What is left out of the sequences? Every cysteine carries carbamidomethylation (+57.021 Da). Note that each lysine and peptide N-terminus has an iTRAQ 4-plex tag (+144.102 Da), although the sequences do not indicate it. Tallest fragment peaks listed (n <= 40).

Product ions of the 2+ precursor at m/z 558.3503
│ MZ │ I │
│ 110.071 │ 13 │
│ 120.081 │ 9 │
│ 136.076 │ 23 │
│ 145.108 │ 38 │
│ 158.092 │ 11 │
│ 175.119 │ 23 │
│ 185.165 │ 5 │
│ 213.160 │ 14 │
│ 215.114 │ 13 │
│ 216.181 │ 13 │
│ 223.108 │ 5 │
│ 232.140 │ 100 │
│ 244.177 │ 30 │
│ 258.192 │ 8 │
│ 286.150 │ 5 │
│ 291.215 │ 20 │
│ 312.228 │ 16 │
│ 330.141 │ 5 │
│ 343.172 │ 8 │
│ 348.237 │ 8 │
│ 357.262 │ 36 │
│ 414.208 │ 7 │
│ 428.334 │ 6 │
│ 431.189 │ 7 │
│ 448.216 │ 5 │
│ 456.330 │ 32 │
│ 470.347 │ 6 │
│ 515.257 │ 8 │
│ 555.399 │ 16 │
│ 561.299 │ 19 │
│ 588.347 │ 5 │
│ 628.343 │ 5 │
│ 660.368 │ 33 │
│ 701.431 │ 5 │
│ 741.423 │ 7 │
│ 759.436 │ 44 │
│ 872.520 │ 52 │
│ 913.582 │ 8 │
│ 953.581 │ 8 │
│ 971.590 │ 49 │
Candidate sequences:
1. VIVVITDGR (confidence 99%)
PTMs: only the fixed ones | Share of listed intensity explained: 73% | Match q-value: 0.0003 | From protein: Collagen alpha-1(XIV) chain (Col14a1, Q80X19) | Species: Mus musculus | Precursor neutral mass: 1114.686 Da
Ions assigned: 145.108 is cleaved tag; 158.092 is y1-NH3; 175.119 is y1; 185.165 is int(IV-CO); 213.160 is int(IV); 215.114 is y2-NH3; 216.181 is a1; 232.140 is y2; 244.177 is b1; 312.228 is int(IVV); 330.141 is y3-NH3; 357.262 is b2; 428.334 is a3; 431.189 is y4-NH3; 448.216 is y4; 456.330 is b3; 555.399 is b4; 561.299 is y5; 660.368 is y6; 741.423 is y7-H2O; 759.436 is y7; 872.520 is y8

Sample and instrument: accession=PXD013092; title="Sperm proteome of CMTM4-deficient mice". The biological material was derived from Mus musculus. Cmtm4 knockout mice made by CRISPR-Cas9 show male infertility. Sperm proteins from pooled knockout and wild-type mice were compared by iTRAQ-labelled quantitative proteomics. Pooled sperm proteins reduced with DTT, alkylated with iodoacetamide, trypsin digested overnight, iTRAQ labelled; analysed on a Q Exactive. Peptides were produced with trypsin as the protease. Instrument for these spectra: Q Exactive.